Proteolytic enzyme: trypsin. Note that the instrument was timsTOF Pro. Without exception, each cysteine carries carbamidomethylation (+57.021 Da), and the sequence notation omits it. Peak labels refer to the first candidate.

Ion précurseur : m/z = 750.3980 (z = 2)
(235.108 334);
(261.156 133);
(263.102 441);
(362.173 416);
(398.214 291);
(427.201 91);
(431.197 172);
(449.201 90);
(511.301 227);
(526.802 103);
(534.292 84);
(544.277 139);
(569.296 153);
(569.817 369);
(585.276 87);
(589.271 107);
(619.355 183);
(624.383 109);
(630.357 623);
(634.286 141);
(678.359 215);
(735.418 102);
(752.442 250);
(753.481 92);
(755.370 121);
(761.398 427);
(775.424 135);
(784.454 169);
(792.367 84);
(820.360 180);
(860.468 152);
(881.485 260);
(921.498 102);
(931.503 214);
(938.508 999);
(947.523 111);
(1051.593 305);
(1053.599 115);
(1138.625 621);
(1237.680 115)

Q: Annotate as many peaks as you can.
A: {"261.156": "y3 +GGK", "398.214": "y4 +H", "511.301": "y5 +L", "624.383": "y6 +I", "752.442": "y7 +Q", "881.485": "y8 +E", "938.508": "y9 +G", "1051.593": "y10 +L", "1138.625": "y11 +S", "569.817": "y11^2", "1237.680": "y12 +V", "619.355": "y12^2", "263.102": "b2 +DF", "362.173": "b3 +V", "449.201": "b4 +S", "735.418": "y7-NH3", "431.197": "b4-H2O", "544.277": "b5-H2O", "235.108": "a2"}

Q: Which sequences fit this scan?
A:
1) DFVSLGEQILHGGK: 99%

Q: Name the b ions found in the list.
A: b2, b3 and b4.

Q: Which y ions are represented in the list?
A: y3, y4, y5, y6, y7, y8, y9, y10, y11 and y12.

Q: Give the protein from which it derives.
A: Choline O-acetyltransferase (XAT740_LOCUS19831, A0A814R8H5, Adineta ricciae), residues 324 to 337.

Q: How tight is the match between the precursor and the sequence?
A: A theoretical m/z of 750.3963 puts the error at +2.3 ppm.